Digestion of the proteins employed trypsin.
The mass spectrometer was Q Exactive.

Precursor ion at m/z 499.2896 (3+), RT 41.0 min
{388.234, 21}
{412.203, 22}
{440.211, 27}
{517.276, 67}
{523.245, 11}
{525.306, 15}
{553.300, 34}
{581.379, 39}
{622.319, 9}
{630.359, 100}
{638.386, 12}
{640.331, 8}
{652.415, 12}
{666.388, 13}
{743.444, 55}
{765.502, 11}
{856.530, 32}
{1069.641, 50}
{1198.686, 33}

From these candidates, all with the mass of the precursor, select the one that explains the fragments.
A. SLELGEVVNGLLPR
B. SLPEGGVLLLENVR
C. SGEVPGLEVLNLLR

Choice B, SLPEGGVLLLENVR. b and y ions matched to peaks: 0 for A, 8 for B and 2 for C.

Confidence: almost certain
Fragment annotation:
y3: 388.234
y4: 517.276
y5: 630.359
y6: 743.444
y7: 856.530
y10: 1069.641
y11: 1198.686
b7: 640.331
b7-H2O: 622.319
int(PEGGVL): 553.300